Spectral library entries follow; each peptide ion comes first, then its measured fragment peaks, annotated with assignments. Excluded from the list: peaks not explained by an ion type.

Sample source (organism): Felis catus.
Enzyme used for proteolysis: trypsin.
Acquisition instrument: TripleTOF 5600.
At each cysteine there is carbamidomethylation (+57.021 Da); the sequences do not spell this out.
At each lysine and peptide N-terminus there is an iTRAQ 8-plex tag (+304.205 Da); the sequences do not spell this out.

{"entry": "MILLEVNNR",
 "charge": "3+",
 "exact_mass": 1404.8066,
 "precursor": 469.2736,
 "mass": [158.092, 175.119, 408.255, 436.254, 502.273, 631.314, 744.401],
 "y": [37.6, 100.0, 22.4, 86.7, 35.1, 41.2, 35.1],
 "label": ["y1-NH3", "y1", "a1", "b1", "y4", "y5", "y6"]}
Estimated confidence: 0.99

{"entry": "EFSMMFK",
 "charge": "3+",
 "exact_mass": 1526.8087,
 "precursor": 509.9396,
 "mass": [104.055, 305.210, 406.259, 434.250, 451.315, 553.327, 581.328, 598.391, 640.358, 650.341, 668.354, 771.395, 799.385],
 "y": [31.2, 22.3, 16.4, 99.9, 100.0, 13.4, 22.4, 40.8, 18.0, 69.5, 68.8, 13.0, 24.1],
 "label": ["imm M", "tag ion", "a1", "b1", "y1", "a2", "b2", "y2", "a3", "b3-H2O", "b3", "a4", "b4"]}
Estimated confidence: 0.99

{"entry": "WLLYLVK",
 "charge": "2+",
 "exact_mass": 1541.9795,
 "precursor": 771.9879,
 "mass": [305.210, 451.320, 463.284, 491.299, 550.374, 604.372, 663.463, 717.450, 826.534, 880.509, 939.623, 993.591, 1052.685, 1092.659, 1542.963],
 "y": [20.7, 49.0, 11.4, 29.8, 14.6, 25.4, 13.2, 15.8, 17.7, 26.0, 17.1, 19.9, 17.7, 15.1, 100.0],
 "label": ["tag ion", "y1", "a1", "b1", "y2", "b2", "y3", "b3", "y4", "b4", "y5", "b5", "y6", "b6", "prec"]}
Estimated confidence: 0.99